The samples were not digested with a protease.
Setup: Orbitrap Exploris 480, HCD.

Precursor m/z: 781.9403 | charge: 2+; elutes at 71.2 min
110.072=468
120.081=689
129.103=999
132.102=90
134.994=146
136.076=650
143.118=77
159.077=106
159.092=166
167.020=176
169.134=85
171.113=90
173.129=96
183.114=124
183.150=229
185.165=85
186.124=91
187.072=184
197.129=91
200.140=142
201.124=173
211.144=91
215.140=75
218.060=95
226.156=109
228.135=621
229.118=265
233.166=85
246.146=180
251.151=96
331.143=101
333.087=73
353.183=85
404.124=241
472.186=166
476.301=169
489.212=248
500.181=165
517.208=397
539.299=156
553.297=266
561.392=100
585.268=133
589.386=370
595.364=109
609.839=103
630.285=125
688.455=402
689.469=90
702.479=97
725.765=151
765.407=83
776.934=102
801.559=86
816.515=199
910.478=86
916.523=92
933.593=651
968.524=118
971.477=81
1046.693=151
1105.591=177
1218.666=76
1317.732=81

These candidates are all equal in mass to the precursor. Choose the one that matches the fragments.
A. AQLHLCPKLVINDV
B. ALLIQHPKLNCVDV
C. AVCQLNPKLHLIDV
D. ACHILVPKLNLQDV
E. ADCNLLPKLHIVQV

E, ADCNLLPKLHIVQV.

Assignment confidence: very high, 99%
Peak annotations:
ion	m/z
y8	933.593
y2-H2O	228.135
imm(H)	110.072
internal PKLHIV	688.455
b5	517.208
internal PKLHI	589.386
b10^2+	553.297
y2-NH3	229.118
a5	489.212
b4	404.124
b2	187.072
y2	246.146
b10	1105.591
internal PKLH	476.301
b5-NH3	500.181
b6	630.285
b9	968.524
y5	595.364
a2	159.077
b11^2+	609.839
internal CNL	331.143
b12	1317.732
b11	1218.666
internal DCN	333.087